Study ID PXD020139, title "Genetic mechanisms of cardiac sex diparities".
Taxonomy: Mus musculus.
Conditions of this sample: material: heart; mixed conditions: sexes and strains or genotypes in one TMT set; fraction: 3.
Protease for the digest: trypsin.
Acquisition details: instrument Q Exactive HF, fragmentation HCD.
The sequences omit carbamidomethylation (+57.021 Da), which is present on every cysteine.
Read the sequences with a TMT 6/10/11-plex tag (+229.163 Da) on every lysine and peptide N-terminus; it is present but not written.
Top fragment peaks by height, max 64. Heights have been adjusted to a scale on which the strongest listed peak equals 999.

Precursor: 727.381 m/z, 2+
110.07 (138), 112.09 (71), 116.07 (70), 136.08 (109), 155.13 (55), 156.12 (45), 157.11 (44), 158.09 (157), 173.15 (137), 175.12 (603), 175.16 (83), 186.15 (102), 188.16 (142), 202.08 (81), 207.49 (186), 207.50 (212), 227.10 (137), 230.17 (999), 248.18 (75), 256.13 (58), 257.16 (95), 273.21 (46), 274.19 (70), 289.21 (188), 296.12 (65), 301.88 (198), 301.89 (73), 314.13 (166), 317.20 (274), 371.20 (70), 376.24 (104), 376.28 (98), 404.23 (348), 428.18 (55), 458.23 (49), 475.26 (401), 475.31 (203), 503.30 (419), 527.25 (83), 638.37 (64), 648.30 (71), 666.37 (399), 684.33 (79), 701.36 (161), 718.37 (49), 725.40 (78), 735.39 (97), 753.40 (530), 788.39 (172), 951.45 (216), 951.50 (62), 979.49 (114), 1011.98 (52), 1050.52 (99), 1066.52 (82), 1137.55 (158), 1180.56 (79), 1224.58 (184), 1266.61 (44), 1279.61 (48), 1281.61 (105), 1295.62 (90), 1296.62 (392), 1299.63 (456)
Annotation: 112.09 -> R-NH3 immonium; 136.08 -> Y immonium; 157.11 -> y1-H2O; 158.09 -> y1-NH3; 175.12 -> y1; 202.08 -> SN internal; 227.10 -> PE internal; 230.17 -> cleaved tag; 257.16 -> y2-NH3; 274.19 -> y2; 289.21 -> a1; 296.12 -> SPE-H2O internal; 314.13 -> SPE internal; 317.20 -> b1; 371.20 -> y3-NH3; 376.24 -> a2; 404.23 -> b2; 428.18 -> PESN internal; 458.23 -> y4-NH3; 475.26 -> y4; 475.31 -> a3; 503.30 -> b3; 527.25 -> PESNV internal; 638.37 -> a4; 666.37 -> b4; 684.33 -> y6-NH3; 701.36 -> y6; 718.37 -> precursor-H2O++; 725.40 -> a5; 735.39 -> b5-H2O; 753.40 -> b5; 788.39 -> y7; 951.45 -> y8; 951.50 -> a7; 979.49 -> b7; 1050.52 -> y9; 1066.52 -> b8; 1137.55 -> y10; 1180.56 -> b9
Peptide: SSVYSPESNVR
Match confidence: 0.99
Other possibilities: none in contention
Mods: only the fixed ones
Explained intensity: 70%
Bonds covered: 9 of 10
From protein: Inositol hexakisphosphate and diphosphoinositol-pentakisphosphate kinase 2 (Ppip5k2, Q6ZQB6)
Residues: 225-235
Organism: Mus musculus
Neutral mass: 1452.747 Da
Order taken from the database: P6-E7